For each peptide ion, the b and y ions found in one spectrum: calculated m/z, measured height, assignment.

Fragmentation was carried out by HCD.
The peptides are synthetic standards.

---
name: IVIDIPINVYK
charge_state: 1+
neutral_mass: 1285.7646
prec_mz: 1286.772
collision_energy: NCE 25
mzs: [733.4243, 846.5084, 441.2708, 977.6030, 554.3548, 523.2875, 961.5353, 1074.6194, 1140.6664, 651.4076, 878.5346, 213.1598, 764.4916, 326.2438, 409.2445, 310.1761]
intensities: [999, 329, 235, 221, 137, 127, 77, 57, 46, 43, 40, 26, 17, 13, 12, 12]
annotation: ["y6", "y7", "b4", "b9", "b5", "y4", "y8", "y9", "b10", "b6", "b8", "b2", "b7", "b3", "y3", "y2"]

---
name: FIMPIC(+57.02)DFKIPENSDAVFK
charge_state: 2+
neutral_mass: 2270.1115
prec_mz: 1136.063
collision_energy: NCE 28
mzs: [1006.4840, 940.4666, 1005.9868, 261.1598, 1265.6421, 294.1812, 1119.5681, 464.2867, 1247.6631, 1394.7314, 877.3947, 762.3677, 392.2002, 780.3887, 393.2496, 1024.4630, 1152.5580, 835.3981, 989.4761, 147.1128, 666.3457, 602.3371, 1509.7584, 1063.0103, 579.3137, 489.2530, 1491.7374, 1062.5288, 939.9419, 891.9402, 904.4233]
intensities: [999, 629, 240, 224, 215, 184, 160, 103, 75, 58, 55, 53, 41, 40, 40, 39, 36, 32, 31, 27, 27, 24, 23, 16, 12, 12, 11, 11, 11, 11, 10]
annotation: ["y9", "y16 2+", "y17 2+", "b2", "b10", "y2", "y10", "y4", "y11", "y12", "b7", "b6", "b3", "y7", "y3", "b8", "b9", "y14 2+", "b17 2+", "y1", "y6", "b5", "y13", "b18 2+", "y5", "b4", "b12", "y18 2+", "b16 2+", "y15 2+", "b15 2+"]

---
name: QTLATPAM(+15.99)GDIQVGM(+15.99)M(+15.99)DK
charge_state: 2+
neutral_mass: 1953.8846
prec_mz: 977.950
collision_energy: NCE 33
mzs: [1440.6167, 230.1135, 613.2320, 720.8120, 343.1976, 712.3004, 414.2347, 953.4431, 840.3590, 1125.4915, 771.3359, 515.2824, 1541.6644, 1272.5269, 409.1751, 1343.5640, 262.1397, 1612.7015, 147.1128, 556.2106, 1068.4700]
intensities: [999, 926, 799, 741, 487, 470, 392, 335, 299, 298, 246, 245, 193, 164, 120, 102, 94, 75, 59, 54, 41]
annotation: ["y13", "b2", "y5", "y13 2+", "b3", "y6", "b4", "y8", "y7", "y10", "y14 2+", "b5", "y14", "y11", "y3", "y12", "y2", "y15", "y1", "y4", "y9"]

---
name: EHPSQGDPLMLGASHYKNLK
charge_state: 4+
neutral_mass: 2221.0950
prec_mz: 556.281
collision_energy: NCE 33
mzs: [631.3397, 565.8195, 509.2774, 751.3005, 736.4081, 687.8818, 491.2745, 1017.5476, 267.1088, 961.4374, 665.3981, 889.4890, 147.1128, 848.3533, 424.6803, 636.2736, 376.1539, 1130.6317, 502.3347, 802.4570, 445.2481, 374.2398, 579.2521, 401.7321, 260.1969, 480.7667, 1261.6721, 1092.4779, 451.1936, 960.5261, 290.1297, 822.4323, 318.6404, 481.2223, 364.1616]
intensities: [999, 736, 686, 611, 378, 304, 289, 270, 222, 190, 180, 152, 149, 146, 143, 136, 132, 117, 108, 108, 86, 85, 75, 72, 66, 52, 48, 45, 43, 43, 33, 16, 15, 14, 13]
annotation: ["y11 2+", "y10 2+", "y9 2+", "b7", "y13 2+", "y12 2+", "y13 3+", "y9", "b2", "b9", "y5", "y7", "y1", "b8", "b8 2+", "b6", "b7 2+", "y10", "y4", "y6", "y7 2+", "y3", "b5", "y6 2+", "y2", "y8 2+", "y11", "b10", "b4", "y8", "b5 2+", "y15 2+", "b6 2+", "b9 2+", "b3"]